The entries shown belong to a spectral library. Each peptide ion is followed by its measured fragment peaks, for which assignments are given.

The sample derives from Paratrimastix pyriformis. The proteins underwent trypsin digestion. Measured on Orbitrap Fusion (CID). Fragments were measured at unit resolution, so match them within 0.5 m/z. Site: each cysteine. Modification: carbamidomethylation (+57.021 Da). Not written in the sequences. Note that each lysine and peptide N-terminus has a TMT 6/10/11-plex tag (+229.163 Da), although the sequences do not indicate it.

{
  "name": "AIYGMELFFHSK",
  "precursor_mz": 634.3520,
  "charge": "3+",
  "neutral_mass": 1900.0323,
  "peaks": [[291.67, 1186], [300.95, 3437, "y3(2+)"], [365.28, 976], [374.29, 1813], [376.19, 3423, "y1"], [414.24, 799, "b2"], [447.87, 2854, "b6(2+) or y5(2+)"], [462.68, 1063], [463.29, 9999, "y2"], [464.31, 1994, "y2 13C"], [504.42, 4563, "y6(2+) or b7(2+)"], [577.34, 1095, "b3"], [578.31, 1302], [582.37, 688, "y3-H2O"], [600.28, 6069, "y3"], [601.39, 2080, "y3 13C"], [616.45, 771, "b4-H2O"], [626.01, 1334], [628.49, 6884, "precursor-H2O(3+)"], [705.66, 726], [706.54, 989], [719.92, 3078, "b10(2+)"], [720.71, 1359], [747.50, 3369, "y4"], [748.48, 776, "y4 13C"], [749.48, 712], [763.24, 1638, "b11(2+)"], [763.89, 1936], [765.39, 1461, "b5"], [872.06, 792], [873.54, 2046], [874.56, 756], [894.47, 6611, "y5 or b6"], [895.66, 3283], [1007.55, 3933, "y6 or b7"], [1008.61, 2175], [1154.73, 1858, "b8"], [1155.67, 1961], [1301.85, 1597], [1302.79, 2208]]
}
Chance of being right: 0.99

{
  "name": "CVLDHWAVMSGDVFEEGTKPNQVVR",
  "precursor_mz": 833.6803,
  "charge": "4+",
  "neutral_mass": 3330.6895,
  "peaks": [[413.84, 910], [427.75, 2780, "b5(2+)"], [497.79, 705], [506.88, 1177], [520.77, 3733, "b6(2+)"], [547.40, 1146], [556.37, 9999, "b7(2+)"], [591.76, 771], [597.08, 524], [605.94, 6987, "b8(2+)"], [614.28, 521, "y9(2+)"], [671.28, 1255, "b9(2+)"], [672.16, 583], [705.87, 1360], [712.46, 1217, "y6"], [714.64, 563], [717.32, 2123, "b4"], [718.44, 660, "b4 13C"], [743.41, 832, "b11(2+) or y11(2+)"], [800.87, 1280, "b12(2+)"], [816.67, 950], [817.52, 1055], [850.62, 663, "b13(2+)"], [854.33, 2090, "b5"], [855.40, 762, "b5 13C"], [866.49, 1443, "y13(2+)"], [868.01, 523], [868.70, 763], [872.71, 903, "y21(3+)"], [924.13, 1158, "y14(2+) or b14(2+)"], [952.31, 1600, "y15(2+)"], [953.08, 4099], [987.42, 546], [996.36, 8837, "y16(2+)"], [1053.03, 1193], [1061.54, 4741, "y17(2+)"], [1062.28, 6493], [1111.56, 9115, "b7"], [1147.09, 7538, "y19(2+)"], [1240.22, 1839]]
}
Chance of being right: 0.99

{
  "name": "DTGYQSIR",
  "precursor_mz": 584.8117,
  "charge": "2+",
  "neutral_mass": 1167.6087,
  "peaks": [[175.16, 1964, "y1"], [230.23, 1252], [248.23, 745], [271.29, 678, "y2-NH3"], [273.37, 1283], [288.28, 714, "y2"], [345.25, 6342, "b1"], [358.22, 1283, "y3-NH3"], [375.32, 752, "y3"], [418.25, 778, "a2"], [432.24, 4311], [441.18, 1592], [446.24, 1236, "b2"], [474.78, 830], [503.25, 3681, "y4 or b3"], [504.19, 645], [552.88, 1789], [560.68, 781], [562.74, 5082], [563.76, 1776], [566.73, 917], [569.73, 2093], [575.86, 9999, "precursor-H2O(2+)"], [638.37, 911, "a4"], [666.25, 5737, "y5 or b4"], [723.31, 2440, "y6"], [766.32, 657, "a5"], [794.42, 6088, "b5"], [824.48, 9970, "y7"], [863.52, 4406], [881.42, 6850, "b6"], [939.50, 2032], [966.45, 937, "a7"], [976.63, 2217, "b7-H2O"], [994.70, 4350, "b7"], [1010.44, 2442], [1011.51, 3808], [1012.53, 1465], [1013.48, 6894], [1014.60, 4047]]
}
Chance of being right: 0.99